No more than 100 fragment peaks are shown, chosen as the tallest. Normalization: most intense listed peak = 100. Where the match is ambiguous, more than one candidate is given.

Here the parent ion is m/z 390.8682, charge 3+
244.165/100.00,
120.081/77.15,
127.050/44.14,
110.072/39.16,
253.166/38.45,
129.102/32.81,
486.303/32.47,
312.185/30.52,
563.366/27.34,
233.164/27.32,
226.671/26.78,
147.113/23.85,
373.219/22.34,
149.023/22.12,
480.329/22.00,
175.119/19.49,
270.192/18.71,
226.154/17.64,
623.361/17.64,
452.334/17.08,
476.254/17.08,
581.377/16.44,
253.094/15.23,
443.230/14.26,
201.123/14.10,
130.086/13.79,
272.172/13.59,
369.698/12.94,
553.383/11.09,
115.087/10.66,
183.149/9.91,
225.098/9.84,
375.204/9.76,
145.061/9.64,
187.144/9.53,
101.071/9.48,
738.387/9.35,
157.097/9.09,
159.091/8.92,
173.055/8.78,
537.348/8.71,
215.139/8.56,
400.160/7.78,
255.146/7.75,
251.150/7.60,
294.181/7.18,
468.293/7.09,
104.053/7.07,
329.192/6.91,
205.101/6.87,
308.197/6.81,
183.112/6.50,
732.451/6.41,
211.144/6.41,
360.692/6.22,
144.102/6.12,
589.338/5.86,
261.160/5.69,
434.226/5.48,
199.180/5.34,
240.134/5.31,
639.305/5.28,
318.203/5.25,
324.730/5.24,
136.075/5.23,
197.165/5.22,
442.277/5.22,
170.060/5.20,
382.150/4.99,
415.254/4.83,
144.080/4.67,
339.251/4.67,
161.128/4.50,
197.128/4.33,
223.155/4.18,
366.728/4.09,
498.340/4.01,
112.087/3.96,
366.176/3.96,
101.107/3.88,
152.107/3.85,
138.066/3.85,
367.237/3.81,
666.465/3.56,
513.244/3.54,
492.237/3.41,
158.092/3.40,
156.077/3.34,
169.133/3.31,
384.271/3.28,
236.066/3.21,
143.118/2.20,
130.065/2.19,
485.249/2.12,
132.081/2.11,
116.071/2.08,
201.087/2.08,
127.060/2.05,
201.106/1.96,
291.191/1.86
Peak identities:
175.119 y1
272.172 y2
373.219 y3
486.303 y4
623.361 y5
312.185 y5^2
738.387 y6
369.698 y6^2
443.230 y7^2
173.055 b2
158.092 y1-NH3
255.146 y2-NH3
468.293 y4-H2O
360.692 y6-H2O^2
434.226 y7-H2O^2
145.061 a2
366.176 DHL internal
400.160 FDH internal
513.244 LFDH internal
110.072 immonium H
112.087 immonium R-NH3
120.081 immonium F
Match: GDLFDHLTPR
How sure: 0.99
Chemical formula: C52H79N15O16
Calculated mass: 1169.5829 Da
Error: -0.1 ppm
Explained intensity: 30%
Backbone bonds with an ion: 8 of 9
Observed mass: 1169.583 Da
Stretches of unproven order: G1-D2

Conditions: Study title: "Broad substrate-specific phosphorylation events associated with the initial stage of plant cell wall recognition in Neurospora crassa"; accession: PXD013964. Organism: Neurospora crassa. Digestion: trypsin. The instrument was Q Exactive.